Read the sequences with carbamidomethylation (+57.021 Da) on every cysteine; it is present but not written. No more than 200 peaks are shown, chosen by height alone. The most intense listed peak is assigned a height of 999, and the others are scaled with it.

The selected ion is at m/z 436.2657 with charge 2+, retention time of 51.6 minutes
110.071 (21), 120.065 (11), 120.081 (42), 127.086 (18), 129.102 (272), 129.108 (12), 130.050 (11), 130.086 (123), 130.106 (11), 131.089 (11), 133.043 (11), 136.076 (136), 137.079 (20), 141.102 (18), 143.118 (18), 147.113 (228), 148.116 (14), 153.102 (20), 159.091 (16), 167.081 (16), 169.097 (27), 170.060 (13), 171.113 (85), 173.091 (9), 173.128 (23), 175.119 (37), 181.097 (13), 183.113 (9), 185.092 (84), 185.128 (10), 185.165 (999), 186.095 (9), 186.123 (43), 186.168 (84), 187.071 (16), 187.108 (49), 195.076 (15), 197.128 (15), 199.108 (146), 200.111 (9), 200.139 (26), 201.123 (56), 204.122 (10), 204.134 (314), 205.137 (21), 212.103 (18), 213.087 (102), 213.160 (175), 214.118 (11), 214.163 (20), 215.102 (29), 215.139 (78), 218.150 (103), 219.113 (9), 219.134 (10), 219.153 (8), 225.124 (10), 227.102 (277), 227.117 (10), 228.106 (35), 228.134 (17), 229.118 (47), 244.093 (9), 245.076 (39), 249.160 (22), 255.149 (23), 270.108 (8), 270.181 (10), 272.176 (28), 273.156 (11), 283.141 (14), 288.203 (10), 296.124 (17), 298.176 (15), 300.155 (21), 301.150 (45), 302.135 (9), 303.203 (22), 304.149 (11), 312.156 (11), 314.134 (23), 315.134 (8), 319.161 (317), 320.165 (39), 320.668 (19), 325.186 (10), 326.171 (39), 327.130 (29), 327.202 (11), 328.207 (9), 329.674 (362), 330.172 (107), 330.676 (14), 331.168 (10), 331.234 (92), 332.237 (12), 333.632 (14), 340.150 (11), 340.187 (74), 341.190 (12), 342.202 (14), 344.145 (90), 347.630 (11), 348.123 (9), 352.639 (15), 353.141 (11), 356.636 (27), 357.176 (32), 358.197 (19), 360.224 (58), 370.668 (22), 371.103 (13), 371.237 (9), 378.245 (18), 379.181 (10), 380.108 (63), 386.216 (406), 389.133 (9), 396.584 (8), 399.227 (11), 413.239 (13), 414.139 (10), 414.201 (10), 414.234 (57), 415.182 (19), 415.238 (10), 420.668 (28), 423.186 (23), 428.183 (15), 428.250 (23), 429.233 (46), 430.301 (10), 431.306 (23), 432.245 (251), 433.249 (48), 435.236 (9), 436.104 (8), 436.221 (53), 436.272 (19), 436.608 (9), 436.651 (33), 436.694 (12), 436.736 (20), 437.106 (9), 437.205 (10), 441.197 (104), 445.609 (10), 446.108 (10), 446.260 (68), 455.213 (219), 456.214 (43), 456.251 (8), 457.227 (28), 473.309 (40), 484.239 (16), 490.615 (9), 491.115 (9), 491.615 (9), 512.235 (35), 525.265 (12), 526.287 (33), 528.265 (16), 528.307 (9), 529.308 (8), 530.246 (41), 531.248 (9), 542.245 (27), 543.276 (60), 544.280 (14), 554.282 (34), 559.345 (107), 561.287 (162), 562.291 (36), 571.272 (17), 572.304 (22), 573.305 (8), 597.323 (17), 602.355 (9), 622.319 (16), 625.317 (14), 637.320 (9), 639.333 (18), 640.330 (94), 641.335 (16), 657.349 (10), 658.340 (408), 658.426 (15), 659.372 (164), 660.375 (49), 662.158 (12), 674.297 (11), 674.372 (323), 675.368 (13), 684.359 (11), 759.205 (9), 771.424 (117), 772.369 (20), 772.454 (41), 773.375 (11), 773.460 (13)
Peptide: VIGELGVGK
ID confidence: 0.99
Other possibilities: none close
Elemental formula: C39H70N10O12
Theoretical neutral mass: 870.5175 Da
Cleavages seen: 8 of 8
Protein: RAB32, member RAS onco family (RAB32, E1BA60)
Location: 275-283
Species: Bos taurus
Order taken from the database: none
Interpreted peaks:
y(1): 147.11
y(2): 204.13
y(3): 303.20
y(4): 360.22
y(5): 473.31
y(6): 602.36
y(7): 659.37
y(8): 772.45
b(2): 213.16
b(3): 270.18
b(4): 399.23
y(1)-H2O: 129.10
y(1)-NH3: 130.09
y(2)-H2O: 186.12
y(2)-NH3: 187.11
a(2): 185.17
internal GVG: 214.12
internal IGE: 300.16
internal LGVG: 327.20
internal GELG: 357.18
internal IGEL: 413.24
y(1)-NH3 13C: 131.09
y(1) 13C: 148.12
a(2) 13C: 186.17
y(2) 13C: 205.14
b(2) 13C: 214.16
y(7) 13C: 660.38
y(8) 13C: 773.46

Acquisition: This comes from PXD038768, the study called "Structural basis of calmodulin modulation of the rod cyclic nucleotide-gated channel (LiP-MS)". The material is from Bos taurus. The digest was prepared with trypsin. The instrument was Orbitrap Exploris 480, and the fragmentation method was HCD.